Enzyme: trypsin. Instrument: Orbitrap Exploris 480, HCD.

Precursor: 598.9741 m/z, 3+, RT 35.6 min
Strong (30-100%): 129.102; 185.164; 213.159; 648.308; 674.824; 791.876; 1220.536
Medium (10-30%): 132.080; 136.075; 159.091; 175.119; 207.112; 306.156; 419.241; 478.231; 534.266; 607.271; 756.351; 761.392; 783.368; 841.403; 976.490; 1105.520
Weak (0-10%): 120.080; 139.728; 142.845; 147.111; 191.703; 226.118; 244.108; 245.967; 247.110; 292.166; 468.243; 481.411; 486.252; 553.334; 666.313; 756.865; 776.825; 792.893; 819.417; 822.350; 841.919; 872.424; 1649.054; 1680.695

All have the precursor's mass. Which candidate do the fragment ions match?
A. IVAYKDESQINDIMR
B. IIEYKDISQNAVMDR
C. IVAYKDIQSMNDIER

Select A (IVAYKDESQINDIMR). The b and y ions that match come to 15 for A, 2 for B and 8 for C.

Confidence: secure, 99%
Matched peaks: Imm-Y 136.075; y1 175.119; a2 185.164; b2 213.159; YK internal 292.166; y2 306.156; y3 419.241; y4 534.266; y5 648.308; y11-NH3²⁺ 666.313; y11²⁺ 674.824; y12²⁺ 756.351; y6 761.392; y13-NH3²⁺ 783.368; y13²⁺ 791.876; b7 819.417; y14²⁺ 841.403; y7-NH3 872.424; y8 976.490; y9 1105.520; y10 1220.536